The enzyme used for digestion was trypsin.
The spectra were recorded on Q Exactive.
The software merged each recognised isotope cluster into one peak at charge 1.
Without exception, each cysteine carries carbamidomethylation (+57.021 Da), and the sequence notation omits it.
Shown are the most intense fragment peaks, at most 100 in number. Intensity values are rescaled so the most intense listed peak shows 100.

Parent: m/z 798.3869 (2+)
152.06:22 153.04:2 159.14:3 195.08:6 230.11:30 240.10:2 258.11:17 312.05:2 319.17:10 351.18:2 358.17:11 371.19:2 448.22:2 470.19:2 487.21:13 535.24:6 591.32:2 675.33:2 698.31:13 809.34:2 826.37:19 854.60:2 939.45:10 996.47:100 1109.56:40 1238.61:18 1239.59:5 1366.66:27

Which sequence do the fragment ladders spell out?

Precursor record: m/z 798.3869 | charge 2+ | neutral mass 1594.759 Da.

Reading the y ions from the C-terminus, with water plus a proton (19.018) as the start:
y ion 319.17: +300.15 = an open gap
y ion 448.22: +129.05 = E
y ion 535.24: +87.02 = S
y ion 698.31: +163.07 = Y
y ion 826.37: +128.06 = Q
y ion 939.45: +113.08 = L/I
y ion 996.47: +57.02 = G
y ion 1109.56: +113.09 = L/I
y ion 1238.61: +129.05 = E
y ion 1366.66: +128.05 = Q
Remainder from the last y ion to MH+: 229.11 = a gap (could be Q + T, in either order)

b series, read from the N-terminus, starting from a proton (1.007):
b2 230.11: +229.10 = a gap (could be Q + T, in either order)
b3 358.17: +128.06 = Q
b4 487.21: +129.04 = E

That gives [229.10]QELGLQYSE[300.15]; these steps do not settle the rest. Leu and Ile weigh the same, so both are written L.

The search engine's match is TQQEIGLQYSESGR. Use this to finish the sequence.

229.10: TQ, 229.106 by calculation
300.15: SGR, 300.155 by calculation
The peptide's calculated mass is 1594.759 Da.

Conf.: near certain, 99%
Labelled peaks:
319.17,y3
448.22,y4
535.24,y5
698.31,y6
826.37,y7
939.45,y8
996.47,y9
1109.56,y10
1238.61,y11
1366.66,y12
230.11,b2
358.17,b3
487.21,b4
809.34,y7-NH3
470.19,b4-NH3
240.10,QE-H2O internal
258.11,QE internal
371.19,QEI internal